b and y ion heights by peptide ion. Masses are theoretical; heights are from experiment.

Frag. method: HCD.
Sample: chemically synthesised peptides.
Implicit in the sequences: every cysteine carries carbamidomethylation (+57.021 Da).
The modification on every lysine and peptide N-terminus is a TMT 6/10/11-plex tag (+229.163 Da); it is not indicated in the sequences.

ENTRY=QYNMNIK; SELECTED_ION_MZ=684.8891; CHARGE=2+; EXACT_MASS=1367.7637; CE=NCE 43
|| m/z || intensité || attribution ||
|| 358.229 || 100 || b(1)+ ||
|| 376.276 || 69 || y(1)+ ||
|| 635.335 || 44 || b(3)+ ||
|| 521.292 || 30 || b(2)+ ||
|| 880.418 || 28 || b(5)+ ||
|| 489.360 || 25 || y(2)+ ||
|| 603.403 || 20 || y(3)+ ||
|| 766.376 || 17 || b(4)+ ||
|| 734.443 || 12 || y(4)+ ||
|| 1011.549 || 9 || y(6)+ ||
|| 848.486 || 7 || y(5)+ ||
|| 993.503 || 4 || b(6)+ ||
$$$$

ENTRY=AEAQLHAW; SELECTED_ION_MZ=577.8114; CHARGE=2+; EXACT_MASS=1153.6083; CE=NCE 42
|| m/z || intensité || attribution ||
|| 629.346 || 100 || b(4)+ ||
|| 742.430 || 35 || b(5)+ ||
|| 501.287 || 32 || b(3)+ ||
|| 430.250 || 17 || b(2)+ ||
|| 205.097 || 4 || y(1)+ ||
|| 301.207 || 4 || b(1)+ ||
|| 276.134 || 2 || y(2)+ ||
|| 413.193 || 1 || y(3)+ ||
|| 440.248 || 1 || b(6)++ ||
$$$$

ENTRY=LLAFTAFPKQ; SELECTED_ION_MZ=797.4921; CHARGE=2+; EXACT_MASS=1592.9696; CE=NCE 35
|| m/z || intensité || attribution ||
|| 601.387 || 100 || y(3)+ ||
|| 343.254 || 57 || b(1)+ ||
|| 527.375 || 43 || b(3)+ ||
|| 456.338 || 42 || b(2)+ ||
|| 846.529 || 26 || b(6)+ ||
|| 748.456 || 24 || y(4)+ ||
|| 674.444 || 23 || b(4)+ ||
|| 775.492 || 22 || b(5)+ ||
|| 993.597 || 22 || b(7)+ ||
|| 724.458 || 16 || b(9)++ ||
|| 819.493 || 15 || y(5)+ ||
|| 920.540 || 15 || y(6)+ ||
|| 1067.609 || 13 || y(7)+ ||
|| 1138.646 || 12 || y(8)+ ||
|| 1251.730 || 9 || y(9)+ ||
|| 504.334 || 4 || y(2)+ ||
$$$$

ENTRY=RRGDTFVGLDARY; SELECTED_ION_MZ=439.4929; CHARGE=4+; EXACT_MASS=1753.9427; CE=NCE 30
|| m/z || intensité || attribution ||
|| 559.817 || 100 || b(8)++ ||
|| 524.246 || 78 || y(4)+ ||
|| 481.772 || 62 || b(6)++ ||
|| 409.219 || 54 || y(3)+ ||
|| 694.352 || 34 || y(6)+ ||
|| 238.812 || 20 || b(4)+++ ||
|| 321.517 || 18 || b(6)+++ ||
|| 357.714 || 16 || b(4)++ ||
|| 531.306 || 16 || b(7)++ ||
|| 272.494 || 12 || b(5)+++ ||
|| 373.547 || 12 || b(8)+++ ||
|| 408.238 || 12 || b(5)++ ||
|| 473.263 || 10 || b(11)+++ ||
|| 637.330 || 9 || y(5)+ ||
|| 354.540 || 6 || b(7)+++ ||
|| 271.690 || 5 || b(2)++ ||
|| 338.182 || 4 || y(2)+ ||
|| 449.584 || 4 || b(10)+++ ||
|| 319.169 || 3 || y(5)++ ||
|| 616.359 || 3 || b(9)++ ||
|| 262.627 || 2 || y(4)++ ||
|| 793.420 || 2 || y(7)+ ||
|| 182.081 || 1 || y(1)+ ||
|| 673.873 || 1 || b(10)++ ||
$$$$

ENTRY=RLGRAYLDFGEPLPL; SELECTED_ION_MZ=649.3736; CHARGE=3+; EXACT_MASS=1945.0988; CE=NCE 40
|| m/z || intensité || attribution ||
|| 229.155 || 100 || y(2)+ ||
|| 587.848 || 67 || b(8)++ ||
|| 754.415 || 29 || b(11)++ ||
|| 802.941 || 26 || b(12)++ ||
|| 689.893 || 15 || b(10)++ ||
|| 132.102 || 5 || y(1)+ ||
|| 530.335 || 5 || b(7)++ ||
|| 386.271 || 4 || b(1)+ ||
|| 661.383 || 4 || b(9)++ ||
|| 356.743 || 2 || b(4)++ ||
|| 473.793 || 2 || b(6)++ ||
|| 859.483 || 2 || b(13)++ ||
|| 772.424 || 1 || y(7)+ ||
$$$$

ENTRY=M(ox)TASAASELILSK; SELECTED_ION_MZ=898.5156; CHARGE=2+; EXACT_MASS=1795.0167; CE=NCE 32
|| m/z || intensité || attribution ||
|| 376.276 || 100 || y(1)+ ||
|| 576.392 || 93 || y(3)+ ||
|| 463.308 || 91 || y(2)+ ||
|| 1318.778 || 57 || y(11)+ ||
|| 689.476 || 41 || y(4)+ ||
|| 1018.635 || 41 || y(7)+ ||
|| 1089.672 || 41 || y(8)+ ||
|| 1247.741 || 35 || y(10)+ ||
|| 802.560 || 34 || y(5)+ ||
|| 1419.826 || 27 || y(12)+ ||
|| 1107.555 || 26 || b(9)+ ||
|| 994.471 || 25 || b(8)+ ||
|| 1160.709 || 25 || y(9)+ ||
|| 377.206 || 23 || b(1)+ ||
|| 1220.639 || 23 || b(10)+ ||
|| 778.397 || 20 || b(6)+ ||
|| 549.290 || 19 || b(3)+ ||
|| 636.322 || 17 || b(4)+ ||
|| 478.253 || 14 || b(2)+ ||
|| 707.360 || 14 || b(5)+ ||
|| 1333.724 || 13 || b(11)+ ||
$$$$

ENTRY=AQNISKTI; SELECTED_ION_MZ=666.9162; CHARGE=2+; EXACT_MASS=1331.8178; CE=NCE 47
|| m/z || intensité || attribution ||
|| 543.309 || 100 || b(3)+ ||
|| 301.207 || 83 || b(1)+ ||
|| 429.266 || 62 || b(2)+ ||
|| 656.393 || 27 || b(4)+ ||
|| 677.440 || 27 || y(4)+ ||
|| 743.425 || 17 || b(5)+ ||
|| 590.407 || 13 || y(3)+ ||
|| 790.524 || 5 || y(5)+ ||
|| 904.567 || 4 || y(6)+ ||
|| 550.845 || 3 || b(6)++ ||
|| 1032.625 || 3 || y(7)+ ||
$$$$

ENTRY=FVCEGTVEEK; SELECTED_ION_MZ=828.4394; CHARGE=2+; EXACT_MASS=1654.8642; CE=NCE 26
|| m/z || intensité || attribution ||
|| 377.239 || 100 || b(1)+ ||
|| 376.276 || 74 || y(1)+ ||
|| 476.307 || 74 || b(2)+ ||
|| 1180.572 || 73 || y(8)+ ||
|| 891.498 || 66 || y(6)+ ||
|| 1280.603 || 64 || b(9)+ ||
|| 1279.640 || 59 || y(9)+ ||
|| 765.380 || 57 || b(4)+ ||
|| 505.318 || 50 || y(2)+ ||
|| 634.361 || 46 || y(3)+ ||
|| 1151.560 || 35 || b(8)+ ||
|| 1022.518 || 31 || b(7)+ ||
|| 923.449 || 30 || b(6)+ ||
|| 1020.541 || 30 || y(7)+ ||
|| 636.338 || 28 || b(3)+ ||
|| 733.429 || 25 || y(4)+ ||
|| 834.477 || 18 || y(5)+ ||
|| 822.402 || 15 || b(5)+ ||
$$$$

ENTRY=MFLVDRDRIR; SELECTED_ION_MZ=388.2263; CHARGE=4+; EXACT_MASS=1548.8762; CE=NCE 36
|| m/z || intensité || attribution ||
|| 361.211 || 100 || b(1)+ ||
|| 508.279 || 87 || b(2)+ ||
|| 239.149 || 64 || y(5)+++ ||
|| 222.656 || 40 || y(3)++ ||
|| 175.119 || 37 || y(1)+ ||
|| 621.363 || 18 || b(3)+ ||
|| 288.203 || 14 || y(2)+ ||
|| 465.267 || 14 || y(7)++ ||
|| 280.169 || 11 || y(4)++ ||
|| 397.232 || 11 || y(9)+++ ||
|| 358.220 || 10 || y(5)++ ||
|| 421.567 || 9 || b(8)+++ ||
|| 553.797 || 7 || b(7)++ ||
|| 595.344 || 7 || y(9)++ ||
|| 310.514 || 4 || y(7)+++ ||
|| 415.733 || 4 || y(6)++ ||
|| 521.809 || 4 || y(8)++ ||
|| 835.459 || 4 || b(5)+ ||
|| 348.209 || 3 || y(8)+++ ||
|| 444.304 || 3 || y(3)+ ||
|| 496.283 || 3 || b(6)++ ||
|| 277.491 || 2 || y(6)+++ ||
|| 720.432 || 2 || b(4)+ ||
|| 459.262 || 1 || b(9)+++ ||
|| 559.331 || 1 || y(4)+ ||
$$$$

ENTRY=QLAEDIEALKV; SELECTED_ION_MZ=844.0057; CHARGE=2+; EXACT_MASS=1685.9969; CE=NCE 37
|| m/z || intensité || attribution ||
|| 358.229 || 100 || b(1)+ ||
|| 786.419 || 88 || b(5)+ ||
|| 471.313 || 61 || b(2)+ ||
|| 475.344 || 56 || y(2)+ ||
|| 1028.546 || 41 || b(7)+ ||
|| 901.592 || 38 || y(6)+ ||
|| 659.465 || 37 || y(4)+ ||
|| 785.466 || 37 || b(10)++ ||
|| 1099.583 || 37 || b(8)+ ||
|| 542.350 || 34 || b(3)+ ||
|| 671.393 || 31 || b(4)+ ||
|| 588.428 || 27 || y(3)+ ||
|| 899.504 || 27 || b(6)+ ||
|| 1212.667 || 24 || b(9)+ ||
|| 1216.699 || 24 || y(9)+ ||
|| 788.508 || 23 || y(5)+ ||
|| 1016.619 || 18 || y(7)+ ||
|| 1329.783 || 18 || y(10)+ ||
|| 1145.661 || 16 || y(8)+ ||
$$$$

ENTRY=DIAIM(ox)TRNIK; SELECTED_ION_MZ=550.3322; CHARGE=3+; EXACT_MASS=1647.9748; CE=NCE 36
|| m/z || intensité || attribution ||
|| 376.276 || 100 || y(1)+ ||
|| 603.403 || 83 || y(3)+ ||
|| 642.402 || 83 || b(4)+ ||
|| 345.197 || 67 || b(1)+ ||
|| 380.256 || 50 || y(4)++ ||
|| 458.281 || 50 || b(2)+ ||
|| 489.360 || 50 || y(2)+ ||
|| 430.779 || 33 || y(5)++ ||
|| 652.900 || 17 || y(9)++ ||
$$$$